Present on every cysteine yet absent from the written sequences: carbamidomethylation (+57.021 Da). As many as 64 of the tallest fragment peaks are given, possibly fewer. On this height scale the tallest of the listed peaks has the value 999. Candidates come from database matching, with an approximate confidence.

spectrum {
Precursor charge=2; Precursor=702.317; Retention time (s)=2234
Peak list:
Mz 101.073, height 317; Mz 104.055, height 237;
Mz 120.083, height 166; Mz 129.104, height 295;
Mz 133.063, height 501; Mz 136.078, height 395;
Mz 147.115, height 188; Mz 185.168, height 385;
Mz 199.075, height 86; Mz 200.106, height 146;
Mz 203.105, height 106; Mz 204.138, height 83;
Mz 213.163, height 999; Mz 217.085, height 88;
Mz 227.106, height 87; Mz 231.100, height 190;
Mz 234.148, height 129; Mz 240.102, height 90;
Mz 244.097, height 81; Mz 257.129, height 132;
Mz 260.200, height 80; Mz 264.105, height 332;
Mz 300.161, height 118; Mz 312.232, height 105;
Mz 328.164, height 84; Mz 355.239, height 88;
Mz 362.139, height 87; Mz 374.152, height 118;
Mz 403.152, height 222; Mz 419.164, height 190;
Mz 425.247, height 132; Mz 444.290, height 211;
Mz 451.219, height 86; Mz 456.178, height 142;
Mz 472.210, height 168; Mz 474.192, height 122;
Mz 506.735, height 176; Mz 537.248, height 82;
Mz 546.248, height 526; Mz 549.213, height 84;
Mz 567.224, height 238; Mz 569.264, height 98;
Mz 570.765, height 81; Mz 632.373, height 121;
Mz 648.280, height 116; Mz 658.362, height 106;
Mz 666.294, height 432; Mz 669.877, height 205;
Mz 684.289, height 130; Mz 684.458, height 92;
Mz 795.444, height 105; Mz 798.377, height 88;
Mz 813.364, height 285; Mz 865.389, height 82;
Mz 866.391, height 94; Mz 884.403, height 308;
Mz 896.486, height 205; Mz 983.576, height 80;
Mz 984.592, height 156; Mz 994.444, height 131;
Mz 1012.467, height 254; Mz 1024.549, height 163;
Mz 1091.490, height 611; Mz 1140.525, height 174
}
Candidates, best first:
  ENDHAVFAQQMN | 0.99
Share of listed intensity explained: 33%
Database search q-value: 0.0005
Neutral mass: 1402.619 Da
Peak annotations: Imm-Q (101.073) | Imm-M (104.055) | Imm-F (120.083) | y(1)+ (133.063) | b(2)+ (244.097) | y(2)+ (264.105) | internal AQQ (328.164) | b(9)++ (506.735) | b(5)-H2O+ (549.213) | b(5)+ (567.224) | b(10)++ (570.765) | b(6)-H2O+ (648.280) | b(6)+ (666.294) | b(7)+ (813.364) | b(8)-H2O+ (866.391) | b(8)+ (884.403) | b(9)-H2O+ (994.444) | b(9)+ (1012.467) | b(10)+ (1140.525)

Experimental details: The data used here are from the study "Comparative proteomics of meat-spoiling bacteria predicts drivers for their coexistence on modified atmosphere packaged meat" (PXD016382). Recorded for this sample: material: bacterial cells; medium: meat simulation medium; time: exponential growth phase. The proteins underwent trypsin digestion. Acquisition details: instrument Q Exactive HF-X, fragmentation HCD.